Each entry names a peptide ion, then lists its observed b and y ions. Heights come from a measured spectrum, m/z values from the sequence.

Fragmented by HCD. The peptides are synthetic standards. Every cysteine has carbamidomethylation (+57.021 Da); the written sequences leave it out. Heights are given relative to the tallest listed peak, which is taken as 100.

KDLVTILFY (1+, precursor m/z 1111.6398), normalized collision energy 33
244.129	48	b2
329.150	6	y2
357.213	56	b3
456.282	52	b4
557.329	42	b5
670.413	100	b6
783.497	77	b7
930.566	34	b8

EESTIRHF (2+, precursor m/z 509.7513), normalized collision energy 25
166.086	15	y1
259.092	34	b2
286.669	1	y4(2+)
303.145	17	y2
337.193	5	y5(2+)
346.124	4	b3
358.682	1	b6(2+)
380.709	42	y6(2+)
427.212	48	b7(2+)
445.230	25	y7(2+)
447.172	3	b4
459.246	32	y3
560.256	1	b5
572.330	23	y4
673.378	24	y5
716.357	14	b6
760.410	100	y6
853.416	15	b7
889.453	4	y7

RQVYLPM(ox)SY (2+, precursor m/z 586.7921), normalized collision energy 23
182.081	7	y1
269.113	30	y2
274.153	1	b4(2+)
285.167	1	b2
330.695	2	b5(2+)
379.221	9	b6(2+)
384.235	4	b3
416.149	2	y3
452.739	12	b7(2+)
496.255	7	b8(2+)
513.201	59	y4
547.299	11	b4
626.285	6	y5
660.383	100	b5
757.436	1	b6
789.349	1	y6
888.417	1	y7
904.471	32	b7
991.503	6	b8